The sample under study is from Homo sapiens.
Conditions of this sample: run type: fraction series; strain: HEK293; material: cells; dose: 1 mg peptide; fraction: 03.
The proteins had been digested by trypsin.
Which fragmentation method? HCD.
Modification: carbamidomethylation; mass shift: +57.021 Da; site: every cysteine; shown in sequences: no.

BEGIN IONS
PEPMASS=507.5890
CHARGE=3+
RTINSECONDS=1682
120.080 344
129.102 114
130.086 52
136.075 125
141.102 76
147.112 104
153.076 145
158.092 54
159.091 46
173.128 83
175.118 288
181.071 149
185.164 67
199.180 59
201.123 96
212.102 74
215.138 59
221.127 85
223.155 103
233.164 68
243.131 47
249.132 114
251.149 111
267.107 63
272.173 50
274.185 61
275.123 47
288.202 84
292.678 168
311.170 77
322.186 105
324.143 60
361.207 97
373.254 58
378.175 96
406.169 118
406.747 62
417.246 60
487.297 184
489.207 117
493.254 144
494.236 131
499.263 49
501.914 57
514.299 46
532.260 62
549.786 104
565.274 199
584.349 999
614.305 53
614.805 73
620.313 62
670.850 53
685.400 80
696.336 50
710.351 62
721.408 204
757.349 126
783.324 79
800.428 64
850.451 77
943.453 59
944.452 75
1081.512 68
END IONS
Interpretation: [+43.0058]-HLETFEHPNVVR
ID confidence: 0.99
Calculated mass: 1519.7532 Da
Share of listed intensity explained: 51%
Bond coverage: 11 of 11
Source protein: Cyclin-dependent kinase 6 (CDK6, Q00534)
Location: 67-78
Neutral mass: 1519.745 Da
Order not fixed by the main ion series: none
Labelled peaks: 175.118 (y1+); 274.185 (y2+); 373.254 (y3+); 487.297 (y4+); 584.349 (y5+); 292.678 (y5++); 721.408 (y6+); 361.207 (y6++); 850.451 (y7+); 499.263 (y8++); 549.786 (y9++); 614.305 (y10++); 670.850 (y11++); 181.071 (b1+); 212.102 (b3++); 158.092 (y1-NH3+); 153.076 (a1+); 501.914 (parent-NH3+++); 215.138 (int. LE-CO); 243.131 (int. LE); 267.107 (int. EH); 311.170 (int. PNV); 120.080 (imm F); 614.805 (y10++ iso1)